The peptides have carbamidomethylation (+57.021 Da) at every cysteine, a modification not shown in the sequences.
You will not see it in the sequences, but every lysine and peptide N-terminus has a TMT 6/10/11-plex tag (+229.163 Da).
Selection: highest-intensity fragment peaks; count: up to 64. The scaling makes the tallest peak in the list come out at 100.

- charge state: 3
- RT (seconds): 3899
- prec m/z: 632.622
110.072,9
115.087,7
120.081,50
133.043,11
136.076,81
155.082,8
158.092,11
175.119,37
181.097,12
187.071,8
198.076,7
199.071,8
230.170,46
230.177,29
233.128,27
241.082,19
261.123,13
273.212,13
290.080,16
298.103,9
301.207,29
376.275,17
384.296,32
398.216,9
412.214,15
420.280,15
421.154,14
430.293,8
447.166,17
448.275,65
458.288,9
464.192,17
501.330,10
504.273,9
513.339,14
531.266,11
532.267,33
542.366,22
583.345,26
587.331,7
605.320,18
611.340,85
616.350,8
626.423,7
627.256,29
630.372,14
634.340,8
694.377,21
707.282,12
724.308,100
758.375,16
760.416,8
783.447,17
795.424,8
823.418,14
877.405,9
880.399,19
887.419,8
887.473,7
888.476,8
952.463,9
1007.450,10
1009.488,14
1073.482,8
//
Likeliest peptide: AFYM[Oxidation]EEGVPYCER
Estimated probability: 99%
Runners-up: none
PTMs: oxidation on M4; Molecular formula: C81[13C]4H123N18[15N]O26S2; Intensity explained: 66%; Cleavages seen: 11 of 12; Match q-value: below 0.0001; Source protein: PDZ and LIM domain protein 7 (PDLIM7, Q9NR12); Protein positions: 378-390; Species: Homo sapiens; Stretches of unproven order: C11-E12
Fragment matches: 175.119 = y1; 464.192 = y3; 627.256 = y4; 724.308 = y5; 880.399 = y7; 301.207 = b1; 448.275 = b2; 611.340 = b3; 758.375 = b4; 887.419 = b5; 1073.482 = b7; 158.092 = y1-NH3; 447.166 = y3-NH3; 707.282 = y5-NH3; 694.377 = b4-CH4SO; 823.418 = b5-CH4SO; 952.463 = b6-CH4SO; 1009.488 = b7-CH4SO; 273.212 = a1; 420.280 = a2; 583.345 = a3; 187.071 = int EG; 233.128 = int PY-CO; 261.123 = int PY; 290.080 = int CE; 421.154 = int PYC; 120.081 = immonium F; 133.043 = immonium C(cam); 136.076 = immonium Y; 230.170 = tag ion

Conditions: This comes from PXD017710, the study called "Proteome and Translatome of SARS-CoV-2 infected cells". Species sampled: Homo sapiens. The peptides come from proteins digested with trypsin. Instrument and fragmentation method: Q Exactive HF, HCD.